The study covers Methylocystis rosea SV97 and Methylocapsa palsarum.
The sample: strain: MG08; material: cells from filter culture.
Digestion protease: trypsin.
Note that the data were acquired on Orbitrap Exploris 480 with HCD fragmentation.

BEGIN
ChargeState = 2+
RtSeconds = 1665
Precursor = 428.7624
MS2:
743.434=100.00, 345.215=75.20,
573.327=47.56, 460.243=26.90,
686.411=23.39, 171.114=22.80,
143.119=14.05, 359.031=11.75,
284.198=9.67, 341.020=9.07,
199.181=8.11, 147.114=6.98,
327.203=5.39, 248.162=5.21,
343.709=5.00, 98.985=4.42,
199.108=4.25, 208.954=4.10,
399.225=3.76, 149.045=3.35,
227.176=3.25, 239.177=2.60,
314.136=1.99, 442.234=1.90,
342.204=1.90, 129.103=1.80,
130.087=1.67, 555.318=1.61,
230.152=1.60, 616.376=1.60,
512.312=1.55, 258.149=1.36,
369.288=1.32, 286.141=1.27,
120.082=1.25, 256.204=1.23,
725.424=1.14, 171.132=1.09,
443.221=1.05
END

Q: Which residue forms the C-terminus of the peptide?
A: Lysine, K.

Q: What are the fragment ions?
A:
| m/z | ion |
|---|---|
| 147.114 | y1 +K |
| 248.162 | y2 +T |
| 345.215 | y3 +P |
| 460.243 | y4 +D |
| 573.327 | y5 +I |
| 686.411 | y6 +I |
| 343.709 | y6^2+ |
| 743.434 | y7 +G |
| 171.114 | b2 +LG |
| 284.198 | b3 +I |
| 512.312 | b5 +ID |
| 129.103 | y1-H2O |
| 130.087 | y1-NH3 |
| 230.152 | y2-H2O |
| 327.203 | y3-H2O |
| 442.234 | y4-H2O |
| 443.221 | y4-NH3 |
| 555.318 | y5-H2O |
| 725.424 | y7-H2O |
| 143.119 | a2 |
| 256.204 | a3 |
| 199.108 | internal PT |
| 199.181 | internal II-CO |
| 227.176 | internal II |
| 314.136 | internal DPT |
| 342.204 | internal IID |
| 399.225 | internal GIID |

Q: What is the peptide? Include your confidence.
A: LGIIDPTK [high]

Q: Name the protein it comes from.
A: Chaperonin GroEL (groL, A0ABX6EJM1, Methylocystis rosea), residues 492 to 499; it is shared, with other genes numbering 1.